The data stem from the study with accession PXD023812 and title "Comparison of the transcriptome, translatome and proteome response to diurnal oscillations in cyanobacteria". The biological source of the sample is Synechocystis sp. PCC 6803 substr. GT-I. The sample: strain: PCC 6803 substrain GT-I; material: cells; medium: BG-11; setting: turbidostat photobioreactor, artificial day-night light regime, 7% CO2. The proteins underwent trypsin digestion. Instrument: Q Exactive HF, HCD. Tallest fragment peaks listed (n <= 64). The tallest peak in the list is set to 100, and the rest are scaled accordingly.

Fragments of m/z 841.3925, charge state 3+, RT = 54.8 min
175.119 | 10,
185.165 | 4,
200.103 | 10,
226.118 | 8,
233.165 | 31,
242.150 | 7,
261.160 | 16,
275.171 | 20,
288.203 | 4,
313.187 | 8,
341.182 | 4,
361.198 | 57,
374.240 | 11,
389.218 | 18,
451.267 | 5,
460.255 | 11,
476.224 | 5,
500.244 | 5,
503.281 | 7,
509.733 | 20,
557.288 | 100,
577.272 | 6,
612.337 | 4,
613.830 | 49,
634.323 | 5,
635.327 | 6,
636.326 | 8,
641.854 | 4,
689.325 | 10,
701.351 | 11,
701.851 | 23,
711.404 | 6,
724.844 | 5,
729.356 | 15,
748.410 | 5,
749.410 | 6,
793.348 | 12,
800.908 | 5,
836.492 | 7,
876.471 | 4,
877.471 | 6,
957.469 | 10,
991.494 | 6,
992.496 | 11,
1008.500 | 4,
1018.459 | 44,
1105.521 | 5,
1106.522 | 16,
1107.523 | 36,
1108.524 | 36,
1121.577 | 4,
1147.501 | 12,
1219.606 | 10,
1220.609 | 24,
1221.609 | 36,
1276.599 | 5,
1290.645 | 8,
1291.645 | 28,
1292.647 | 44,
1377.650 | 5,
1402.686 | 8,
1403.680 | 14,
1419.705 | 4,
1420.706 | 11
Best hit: VLDGGIGVFC[Carbamidomethyl]GSGGVEPQSETN[Deamidated]WR
Posterior probability: 90%
Mods: carbamidomethylation on C10 and deamidation on N22
Molecular formula: C108H164N30O38S
Monoisotopic mass: 2521.1544 Da
Precursor error: +0.5 ppm
Share of listed intensity explained: 20%
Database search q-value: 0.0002
Source protein: Elongation factor G 1 (fusA, P28371)
Location: 96-119
Taxon: Synechocystis sp.
Ion assignments: 175.119 = y1, 185.165 = a2, 361.198 = y2, 476.224 = y3, 509.733 = y8++, 577.272 = y4, 612.337 = b7, 711.404 = b8, 793.348 = y6, 1018.459 = y8, 1147.501 = y9, 1276.599 = b14